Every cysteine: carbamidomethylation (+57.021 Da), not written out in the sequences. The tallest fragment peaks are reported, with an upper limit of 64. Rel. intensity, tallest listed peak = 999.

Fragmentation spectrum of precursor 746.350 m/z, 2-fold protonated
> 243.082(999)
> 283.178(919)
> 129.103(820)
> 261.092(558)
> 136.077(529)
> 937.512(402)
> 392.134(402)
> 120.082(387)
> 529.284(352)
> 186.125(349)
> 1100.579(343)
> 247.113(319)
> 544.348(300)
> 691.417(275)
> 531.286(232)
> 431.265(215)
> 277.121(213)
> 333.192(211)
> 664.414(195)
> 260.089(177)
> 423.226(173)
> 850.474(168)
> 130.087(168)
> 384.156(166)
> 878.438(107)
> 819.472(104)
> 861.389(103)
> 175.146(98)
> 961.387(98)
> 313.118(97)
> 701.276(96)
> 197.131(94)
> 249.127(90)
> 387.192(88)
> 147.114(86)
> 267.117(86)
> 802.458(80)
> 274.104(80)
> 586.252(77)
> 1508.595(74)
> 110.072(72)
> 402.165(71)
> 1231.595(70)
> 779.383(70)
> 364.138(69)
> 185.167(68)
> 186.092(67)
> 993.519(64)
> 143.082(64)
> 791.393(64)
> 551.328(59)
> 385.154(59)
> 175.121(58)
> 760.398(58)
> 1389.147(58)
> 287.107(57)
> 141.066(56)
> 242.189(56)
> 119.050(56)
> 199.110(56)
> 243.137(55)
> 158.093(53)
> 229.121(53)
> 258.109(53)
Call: (ac)-SMMYSGELKFEK
Assignment confidence: 99%
Alternative assignments: -
Modified residues: acetylation on the N-terminus; Formula: C66H102N14O21S2; Monoisotopic mass: 1490.6785 Da; Cleavages seen: 8 of 11; Species: Homo sapiens; Measured neutral mass: 1490.685 Da
Assignments:
> 243.082(999) b2-H2O
> 283.178(919) ?
> 129.103(820) y1-H2O
> 261.092(558) b2
> 136.077(529) Imm-Y
> 937.512(402) y8
> 392.134(402) b3
> 120.082(387) Imm-F
> 529.284(352) ?
> 186.125(349) ?
> 1100.579(343) y9
> 247.113(319) ?
> 544.348(300) ?
> 691.417(275) ?
> 531.286(232) ?
> 431.265(215) ?
> 277.121(213) ?
> 333.192(211) ?
> 664.414(195) y5
> 260.089(177) ?
> 423.226(173) y3
> 850.474(168) y7
> 130.087(168) y1-NH3
> 384.156(166) ?
> 878.438(107) ?
> 819.472(104) ?
> 861.389(103) ?
> 175.146(98) ?
> 961.387(98) ?
> 313.118(97) ?
> 701.276(96) ?
> 197.131(94) ?
> 249.127(90) ?
> 387.192(88) SGEL internal
> 147.114(86) y1
> 267.117(86) ?
> 802.458(80) ?
> 274.104(80) SGE internal
> 586.252(77) ?
> 1508.595(74) ?
> 110.072(72) ?
> 402.165(71) ?
> 1231.595(70) y10
> 779.383(70) ?
> 364.138(69) a3
> 185.167(68) ?
> 186.092(67) ?
> 993.519(64) ?
> 143.082(64) ?
> 791.393(64) ?
> 551.328(59) y4
> 385.154(59) ?
> 175.121(58) ?
> 760.398(58) ?
> 1389.147(58) ?
> 287.107(57) ?
> 141.066(56) ?
> 242.189(56) ?
> 119.050(56) ?
> 199.110(56) ?
> 243.137(55) ?
> 158.093(53) ?
> 229.121(53) ?
> 258.109(53) ?

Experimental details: The sample material stems from Homo sapiens. Peptides were generated by digestion with trypsin. How were the ions fragmented? By HCD.